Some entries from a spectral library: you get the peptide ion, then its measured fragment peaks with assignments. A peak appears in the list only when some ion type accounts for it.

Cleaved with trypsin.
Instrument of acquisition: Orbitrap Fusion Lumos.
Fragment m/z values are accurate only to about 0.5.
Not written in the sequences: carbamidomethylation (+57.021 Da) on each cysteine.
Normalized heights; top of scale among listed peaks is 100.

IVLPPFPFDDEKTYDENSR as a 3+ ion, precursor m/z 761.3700
213.4 11 b2
326.4 3 b3
653.5 45 y16^3
783.4 10 y6
808.5 32 y13^2
881.9 5 y14^2
884.5 13 y7
930.7 28 y15^2
979.3 100 y16^2
995.5 3 y8-17
1012.5 4 y8
1026.7 2 b9
1035.8 6 y17^2
1256.6 7 y10
1371.6 3 y11
1518.7 3 y12
1615.7 17 y13
1762.8 3 y14
1859.8 6 y15
Estimated probability: 99%